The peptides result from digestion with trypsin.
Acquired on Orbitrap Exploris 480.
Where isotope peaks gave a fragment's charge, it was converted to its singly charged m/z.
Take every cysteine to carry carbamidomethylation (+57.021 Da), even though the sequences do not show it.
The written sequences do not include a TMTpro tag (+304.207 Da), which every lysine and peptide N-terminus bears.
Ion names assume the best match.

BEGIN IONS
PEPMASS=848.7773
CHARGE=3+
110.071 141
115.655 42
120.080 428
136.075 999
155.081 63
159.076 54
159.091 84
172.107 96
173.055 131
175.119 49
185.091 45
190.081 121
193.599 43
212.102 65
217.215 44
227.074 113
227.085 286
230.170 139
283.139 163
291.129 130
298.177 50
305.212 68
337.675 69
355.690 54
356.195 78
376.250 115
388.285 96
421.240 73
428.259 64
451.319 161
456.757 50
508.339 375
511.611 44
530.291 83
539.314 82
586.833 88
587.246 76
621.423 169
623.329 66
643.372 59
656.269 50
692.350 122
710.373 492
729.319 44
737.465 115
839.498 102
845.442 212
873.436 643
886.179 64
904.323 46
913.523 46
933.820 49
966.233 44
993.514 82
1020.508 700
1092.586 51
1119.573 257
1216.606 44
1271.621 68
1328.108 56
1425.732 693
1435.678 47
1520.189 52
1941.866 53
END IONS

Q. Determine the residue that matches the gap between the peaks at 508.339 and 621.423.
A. The distance between the peaks is 113.084, which fits the residue mass of leucine or isoleucine (L/I), 113.084.

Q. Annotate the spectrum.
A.
- 451.319: y1
- 508.339: y2
- 621.423: y3
- 839.498: y5
- 1425.732: y10
- 376.250: b1
- 539.314: b2
- 710.373: b4
- 873.436: b5
- 1020.508: b6
- 1119.573: b7
- 845.442: a5
- 212.102: internal PN
- 587.246: internal PPNYD
- 120.080: immonium F
- 136.075: immonium Y
- 305.212: cleaved tag

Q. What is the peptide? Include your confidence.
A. AYNGYFVPPNYDSMIGK
Estimated probability: 0.99
Also possible: none

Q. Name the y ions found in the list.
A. y1, y2, y3, y5 and y10.

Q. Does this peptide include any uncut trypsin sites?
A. Zero missed sites.

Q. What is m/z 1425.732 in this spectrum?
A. m/z 1425.732 is due to y10, that is, the last 10 residues (PPNYDSMIGK), charge 1+.

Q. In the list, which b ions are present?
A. b1, b2, b4, b5, b6 and b7.